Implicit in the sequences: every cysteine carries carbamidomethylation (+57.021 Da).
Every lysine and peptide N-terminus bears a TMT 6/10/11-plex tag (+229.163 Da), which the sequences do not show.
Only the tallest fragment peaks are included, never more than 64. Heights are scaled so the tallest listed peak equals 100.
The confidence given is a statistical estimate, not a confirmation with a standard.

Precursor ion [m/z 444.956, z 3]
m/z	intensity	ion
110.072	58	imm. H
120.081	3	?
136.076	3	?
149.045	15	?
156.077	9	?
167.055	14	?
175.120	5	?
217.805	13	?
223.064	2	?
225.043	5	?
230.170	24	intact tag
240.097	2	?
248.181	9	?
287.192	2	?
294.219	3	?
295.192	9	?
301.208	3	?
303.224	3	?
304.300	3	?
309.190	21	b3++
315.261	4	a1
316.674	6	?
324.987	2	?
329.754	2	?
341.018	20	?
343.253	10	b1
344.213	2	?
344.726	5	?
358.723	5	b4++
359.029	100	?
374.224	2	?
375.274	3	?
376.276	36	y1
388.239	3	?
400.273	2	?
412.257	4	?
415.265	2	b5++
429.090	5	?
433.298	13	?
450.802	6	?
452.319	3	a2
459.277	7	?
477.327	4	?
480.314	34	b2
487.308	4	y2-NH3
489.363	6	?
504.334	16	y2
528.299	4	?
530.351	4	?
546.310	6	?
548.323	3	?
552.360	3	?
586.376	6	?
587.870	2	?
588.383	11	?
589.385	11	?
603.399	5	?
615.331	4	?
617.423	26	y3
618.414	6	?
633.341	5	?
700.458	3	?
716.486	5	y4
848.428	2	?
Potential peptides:
  LHHVLQK, probability 0.99
Mods: only the fixed ones
Chemical formula: C56[13C]8H107N15[15N]2O13
Matched intensity: 40%
Cleavages seen: 6 of 6
From protein: Mitochondrial tRNA-specific 2-thiouridylase 1 (Trmu, B1WC37)
Residues whose order the peaks leave open: none

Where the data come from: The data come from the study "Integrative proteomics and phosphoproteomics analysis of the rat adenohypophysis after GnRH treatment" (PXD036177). Origin (species): Rattus norvegicus. Sample details: material: adenohypophysis; multiplexed conditions: negative control and GnRH (gonadorelin) treated. Protein digestion was performed with trypsin. Which instrument and fragmentation? Q Exactive HF and HCD.